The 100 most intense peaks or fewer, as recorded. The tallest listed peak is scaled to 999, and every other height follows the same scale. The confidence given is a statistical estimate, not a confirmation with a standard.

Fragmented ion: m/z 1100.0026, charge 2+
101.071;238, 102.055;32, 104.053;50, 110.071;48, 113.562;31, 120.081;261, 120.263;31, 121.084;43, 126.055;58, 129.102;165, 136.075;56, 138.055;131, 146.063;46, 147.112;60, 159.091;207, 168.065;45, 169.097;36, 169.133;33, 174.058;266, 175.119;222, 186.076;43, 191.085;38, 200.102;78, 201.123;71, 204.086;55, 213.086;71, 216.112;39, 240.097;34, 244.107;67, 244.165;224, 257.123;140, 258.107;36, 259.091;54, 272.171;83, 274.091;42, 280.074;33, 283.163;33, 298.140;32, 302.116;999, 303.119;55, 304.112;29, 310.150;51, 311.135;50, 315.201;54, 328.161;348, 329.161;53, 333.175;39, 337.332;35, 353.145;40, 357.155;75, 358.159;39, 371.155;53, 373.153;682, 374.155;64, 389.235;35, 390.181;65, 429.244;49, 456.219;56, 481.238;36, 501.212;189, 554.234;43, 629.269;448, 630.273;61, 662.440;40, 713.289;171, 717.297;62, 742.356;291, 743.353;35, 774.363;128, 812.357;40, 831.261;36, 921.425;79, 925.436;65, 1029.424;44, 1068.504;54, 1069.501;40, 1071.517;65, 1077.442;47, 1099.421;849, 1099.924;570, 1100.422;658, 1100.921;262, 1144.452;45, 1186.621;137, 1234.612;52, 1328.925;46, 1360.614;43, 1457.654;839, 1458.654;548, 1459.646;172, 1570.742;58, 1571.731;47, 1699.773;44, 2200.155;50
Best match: (ac)-MQAQQLPYEFFSEENAPK
Estimated confidence: high, 99%
Could also be: nothing close
Modifications: acetylation on the N-terminus
Chemical formula: C99H143N23O32S
Monoisotopic mass: 2197.9990 Da
Error: -3.8 ppm
Matched intensity: 57%
Protein's organism: Homo sapiens
Observed mass: 2197.991 Da
Explained peaks: 101.071 Q immonium, 102.055 E immonium, 104.053 M immonium, 120.081 F immonium, 121.084 F immonium M+1, 129.102 y1-H2O, 136.075 Y immonium, 146.063 a1, 147.112 y1, 169.097 internal-AP, 174.058 b1, 200.102 internal-QA, 244.165 y2, 257.123 internal-QQ, 259.091 internal-EE, 302.116 b2, 303.119 b2 M+1, 315.201 y3, 328.161 internal-QAQ, 329.161 internal-QAQ M+1, 373.153 b3, 374.155 b3 M+1, 429.244 y4, 456.219 internal-QAQQ, 501.212 b4, 629.269 b5, 630.273 b5 M+1, 742.356 b6, 743.353 b6 M+1, 774.363 y7, 921.425 y8, 1068.504 y9, 1069.501 y9 M+1, 1360.614 y11, 1457.654 y12, 1458.654 y12 M+1, 1459.646 y12 M+2, 1570.742 y13

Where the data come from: This one is from Homo sapiens. The sample: method: strong cation exchange fractionation; extract: strong cation exchange peptide fraction; fraction: SCX fraction 2. Digested with trypsin. Fragmentation was done with HCD.